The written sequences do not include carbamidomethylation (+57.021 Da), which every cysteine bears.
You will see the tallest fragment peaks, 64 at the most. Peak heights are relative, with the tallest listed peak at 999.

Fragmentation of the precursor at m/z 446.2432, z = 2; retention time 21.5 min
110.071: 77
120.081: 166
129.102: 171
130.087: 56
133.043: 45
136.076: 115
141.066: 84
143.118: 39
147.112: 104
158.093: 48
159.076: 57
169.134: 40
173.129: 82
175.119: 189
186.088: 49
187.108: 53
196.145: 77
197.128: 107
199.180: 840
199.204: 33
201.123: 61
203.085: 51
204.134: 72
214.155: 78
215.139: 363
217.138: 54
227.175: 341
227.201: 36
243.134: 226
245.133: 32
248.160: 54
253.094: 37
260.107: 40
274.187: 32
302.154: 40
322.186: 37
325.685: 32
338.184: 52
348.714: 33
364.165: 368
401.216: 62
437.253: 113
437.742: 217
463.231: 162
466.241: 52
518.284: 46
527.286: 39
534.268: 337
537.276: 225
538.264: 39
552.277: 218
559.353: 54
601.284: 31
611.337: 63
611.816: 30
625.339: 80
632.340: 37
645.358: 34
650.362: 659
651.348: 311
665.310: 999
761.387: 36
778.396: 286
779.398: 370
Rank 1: ILMAVCGK
Match probability: 0.99
Alternatives: none in contention
Theoretical neutral mass: 890.4718 Da; Mass error: +0.1 ppm; Matched intensity: 45%; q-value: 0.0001; Taxon: Scophthalmus maximus; Stretches of unproven order: none
Interpreted peaks:
665.310  y6
199.180  a2
364.165  y3
227.175  b2
534.268  y5
778.396  y7
129.102  y1-H2O
463.231  y4
147.112  y1
204.134  y2
130.087  y1-NH3
217.138  int LM-CO
187.108  y2-NH3
203.085  int MA
133.043  imm. C(cam)
302.154  int MAV
260.107  int VC
245.133  int LM

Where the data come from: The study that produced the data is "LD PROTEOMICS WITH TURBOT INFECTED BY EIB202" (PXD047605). The sample originates from Scophthalmus maximus. Conditions of this sample: material: liver lipid droplets; time: 48 hours post-injection; treatment: PBS injection (control). Enzyme used for proteolysis: trypsin. Spectra were recorded on Q Exactive HF using HCD fragmentation.